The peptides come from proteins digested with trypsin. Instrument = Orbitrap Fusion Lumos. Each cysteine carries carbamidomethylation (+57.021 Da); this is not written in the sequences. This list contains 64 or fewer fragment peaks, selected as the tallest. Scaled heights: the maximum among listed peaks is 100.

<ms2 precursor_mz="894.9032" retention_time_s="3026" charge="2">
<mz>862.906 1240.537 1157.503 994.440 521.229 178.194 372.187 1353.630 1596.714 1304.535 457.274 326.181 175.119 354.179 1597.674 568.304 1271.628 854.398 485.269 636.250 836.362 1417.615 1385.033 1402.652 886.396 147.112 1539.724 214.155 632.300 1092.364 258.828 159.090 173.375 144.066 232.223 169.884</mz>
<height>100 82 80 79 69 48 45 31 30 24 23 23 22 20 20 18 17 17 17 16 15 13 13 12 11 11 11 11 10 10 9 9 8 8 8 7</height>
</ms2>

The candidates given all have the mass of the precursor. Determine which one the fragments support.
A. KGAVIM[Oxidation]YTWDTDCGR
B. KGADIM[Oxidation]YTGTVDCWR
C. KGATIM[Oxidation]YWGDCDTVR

B, peptide KGADIM[Oxidation]YTGTVDCWR.

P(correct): 0.99
Assignments:
immonium W: 159.090
y1: 175.119
b4-H2O: 354.179
b4: 372.187
a5: 457.274
b5: 485.269
y3: 521.229
b6-CH4SO: 568.304
b6: 632.300
y4: 636.250
y6: 836.362
prec-CH4SO++: 862.906
prec-NH3++: 886.396
y8: 994.440
y9: 1157.503
y10-CH4SO: 1240.537
y10: 1304.535
y11-CH4SO: 1353.630
y11: 1417.615
y14-CH4SO: 1596.714
b14-NH3: 1597.674